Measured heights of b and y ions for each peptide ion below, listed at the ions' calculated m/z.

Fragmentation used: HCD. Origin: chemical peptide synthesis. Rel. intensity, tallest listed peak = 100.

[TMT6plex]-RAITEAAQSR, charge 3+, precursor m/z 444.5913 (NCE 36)
175.119; 41 "y1" | 193.639; 28 "b1++" |
229.158; 15 "b2++" | 231.127; 5 "y4++" |
262.151; 19 "y2" | 285.700; 5 "b3++" |
336.224; 7 "b4++" | 390.210; 31 "y3" |
400.745; 61 "b5++" | 436.264; 71 "b6++" |
457.308; 7 "b2" | 461.247; 65 "y4" |
471.782; 72 "b7++" | 532.284; 100 "y5" |
535.811; 37 "b8++" | 579.327; 14 "b9++" |
661.326; 53 "y6" | 762.374; 33 "y7" |
800.483; 10 "b5" | 871.520; 11 "b6" |
875.458; 12 "y8" | 942.557; 10 "b7" |
946.495; 7 "y9"

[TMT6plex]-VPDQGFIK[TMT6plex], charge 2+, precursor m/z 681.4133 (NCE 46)
329.239; 90 "b1" | 376.276; 100 "y1" |
426.291; 1 "b2" | 489.360; 46 "y2" |
541.318; 31 "b3" | 636.428; 15 "y3" |
669.377; 6 "b4" | 693.450; 24 "y4" |
726.398; 10 "b5" | 821.508; 16 "y5" |
873.467; 4 "b6" | 936.535; 8 "y6" |
1033.588; 17 "y7"

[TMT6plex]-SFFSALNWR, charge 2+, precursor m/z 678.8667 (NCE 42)
175.119; 94 "y1" | 317.202; 55 "b1" |
361.198; 26 "y2" | 464.271; 47 "b2" |
475.241; 12 "y3" | 588.325; 11 "y4" |
611.339; 45 "b3" | 659.362; 12 "y5" |
698.371; 91 "b4" | 746.394; 23 "y6" |
769.408; 100 "b5" | 882.492; 34 "b6" |
893.463; 26 "y7" | 996.535; 29 "b7" |
1040.531; 22 "y8"

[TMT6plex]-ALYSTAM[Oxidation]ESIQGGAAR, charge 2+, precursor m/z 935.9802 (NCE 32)
175.119; 40 "y1" | 246.156; 6 "y2" |
301.207; 94 "b1" | 317.193; 5 "y3" |
374.215; 6 "y4" | 414.291; 100 "b2" |
431.236; 19 "y5" | 559.295; 12 "y6" |
577.355; 71 "b3" | 664.387; 31 "b4" |
672.379; 10 "y7" | 759.411; 43 "y8" |
765.434; 26 "b5" | 836.472; 35 "b6" |
888.453; 21 "y9" | 983.507; 8 "b7" |
1035.489; 6 "y10" | 1106.526; 6 "y11" |
1112.550; 9 "b8" | 1199.582; 6 "b9" |
1294.606; 20 "y13" | 1440.724; 4 "b11" |
1457.669; 15 "y14" | 1570.753; 9 "y15" |
1696.841; 3 "b15"

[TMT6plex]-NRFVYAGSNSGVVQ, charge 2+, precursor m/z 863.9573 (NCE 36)
147.076; 42 "y1" | 246.145; 29 "y2" |
344.213; 2 "b1" | 500.314; 4 "b2" |
519.290; 3 "b7++" | 562.806; 7 "b8++" |
619.828; 24 "b9++" | 647.383; 2 "b3" |
663.344; 30 "b10++" | 691.854; 100 "b11++" |
692.354; 45 "y13++" | 741.389; 23 "b12++" |
746.451; 4 "b4" | 790.923; 5 "b13++" |
909.514; 3 "b5" | 980.552; 2 "b6" |
1037.573; 2 "b7" | 1124.605; 2 "b8" |
1238.648; 3 "b9" | 1325.680; 1 "b10" |
1382.701; 9 "b11" | 1383.702; 5 "y13" |
1481.770; 3 "b12"

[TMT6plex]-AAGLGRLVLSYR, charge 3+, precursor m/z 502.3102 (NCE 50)
175.119; 87 "y1" | 301.207; 40 "b1" |
338.182; 12 "y2" | 372.244; 44 "b2" |
378.240; 40 "b6++" | 425.214; 20 "y3" |
429.266; 100 "b3" | 434.782; 10 "b7++" |
484.316; 6 "b8++" | 538.298; 31 "y4" |
540.858; 2 "b9++" | 542.350; 33 "b4" |
567.343; 2 "y10++" | 599.371; 21 "b5" |
637.367; 25 "y5" | 750.451; 17 "y6" |
967.625; 2 "b8"

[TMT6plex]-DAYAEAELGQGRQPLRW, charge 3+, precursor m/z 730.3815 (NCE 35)
205.097; 10 "y1" | 345.197; 80 "b1" |
361.198; 15 "y2" | 416.234; 45 "b2" |
456.762; 10 "y7++" | 549.302; 5 "y9++" |
571.335; 50 "y4" | 579.298; 60 "b3" |
605.844; 85 "y10++" | 650.335; 80 "b4" |
670.365; 5 "y11++" | 699.394; 25 "y5" |
705.884; 60 "y12++" | 745.875; 30 "b12++" |
779.377; 100 "b5" | 805.924; 10 "y14++" |
809.905; 25 "b13++" | 850.414; 55 "b6" |
858.431; 5 "b14++" | 887.455; 20 "y15++" |
914.973; 25 "b15++" | 922.974; 55 "y16++" |
979.457; 85 "b7" | 1092.541; 10 "b8" |
1149.562; 5 "b9"

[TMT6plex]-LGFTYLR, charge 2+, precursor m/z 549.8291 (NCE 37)
175.119; 100 "y1" | 288.203; 10 "y2" |
343.254; 26 "b1" | 400.276; 15 "b2" |
451.266; 5 "y3" | 547.344; 29 "b3" |
552.314; 5 "y4" | 648.392; 73 "b4" |
699.382; 5 "y5" | 756.404; 38 "y6" |
811.455; 55 "b5" | 924.539; 22 "b6"